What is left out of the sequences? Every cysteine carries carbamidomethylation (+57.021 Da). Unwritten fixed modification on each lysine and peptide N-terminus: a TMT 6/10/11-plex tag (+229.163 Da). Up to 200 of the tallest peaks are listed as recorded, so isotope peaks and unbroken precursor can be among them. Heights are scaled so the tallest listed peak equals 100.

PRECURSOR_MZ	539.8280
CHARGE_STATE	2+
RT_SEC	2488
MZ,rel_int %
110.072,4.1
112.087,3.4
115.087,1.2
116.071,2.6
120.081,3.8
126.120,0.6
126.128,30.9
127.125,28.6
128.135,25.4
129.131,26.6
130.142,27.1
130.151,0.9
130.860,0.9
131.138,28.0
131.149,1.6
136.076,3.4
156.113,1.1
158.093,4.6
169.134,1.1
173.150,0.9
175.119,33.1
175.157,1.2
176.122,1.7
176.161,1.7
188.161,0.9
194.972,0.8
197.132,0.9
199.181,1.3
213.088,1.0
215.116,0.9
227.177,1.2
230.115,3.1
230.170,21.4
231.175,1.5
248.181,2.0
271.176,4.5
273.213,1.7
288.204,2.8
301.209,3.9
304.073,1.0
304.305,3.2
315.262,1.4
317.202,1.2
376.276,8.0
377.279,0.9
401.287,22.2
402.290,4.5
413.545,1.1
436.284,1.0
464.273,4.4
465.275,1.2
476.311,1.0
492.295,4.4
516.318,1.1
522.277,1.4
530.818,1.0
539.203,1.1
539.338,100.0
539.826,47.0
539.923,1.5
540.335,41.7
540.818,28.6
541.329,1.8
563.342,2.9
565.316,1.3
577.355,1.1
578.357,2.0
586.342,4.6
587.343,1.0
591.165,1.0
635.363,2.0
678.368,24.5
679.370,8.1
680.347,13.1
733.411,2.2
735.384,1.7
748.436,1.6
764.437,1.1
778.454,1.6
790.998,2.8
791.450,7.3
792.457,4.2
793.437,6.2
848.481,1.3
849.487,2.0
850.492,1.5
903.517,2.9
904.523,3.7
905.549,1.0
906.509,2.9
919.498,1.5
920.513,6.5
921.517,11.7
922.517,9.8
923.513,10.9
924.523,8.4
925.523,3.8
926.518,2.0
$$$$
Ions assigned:
mz,ion
175.119,y1 +R
288.204,y2 +L
401.287,y3 +L
516.318,y4 +D
778.454,y6 +YV
301.209,b1 +A
464.273,b2 +Y
563.342,b3 +V
678.368,b4 +D
791.450,b5 +L
158.093,y1-17
271.176,y2-17
273.213,a1
530.818,prec-18(2+)
539.826,prec(2+)
199.181,internal LL-28
227.177,internal LL
112.087,imm. R-17
136.076,imm. Y
230.170,whole tag
126.120,reporter ion
126.128,reporter ion
127.125,reporter ion
128.135,reporter ion
129.131,reporter ion
130.142,reporter ion
131.138,reporter ion
131.149,reporter ion
176.122,y1 M+1
231.175,whole tag M+1
402.290,y3 M+1
465.275,b2 M+1
679.370,b4 M+1
792.457,b5 M+1
Peptide: AYVDLLR
Estimated confidence: very strong, 99%
Other candidates: none close
Mods: only the fixed ones | Monoisotopic mass: 1077.6385 Da | Error: +2.7 ppm | Explained intensity: 53% | Backbone bonds with an ion: 6 of 6 | Source protein: RCG36843 (Naa16, A6HTY9) | Residues: 537-543 | Observed mass: 1077.641 Da | Order not fixed by the main ion series: none

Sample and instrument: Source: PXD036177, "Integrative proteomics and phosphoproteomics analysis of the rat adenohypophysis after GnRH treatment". Sample origin: Rattus norvegicus. Experimental condition: material: adenohypophysis; multiplexed conditions: negative control and GnRH (gonadorelin) treated. Digestion was done with trypsin. Instrument used: Q Exactive HF. Fragmentation used: HCD.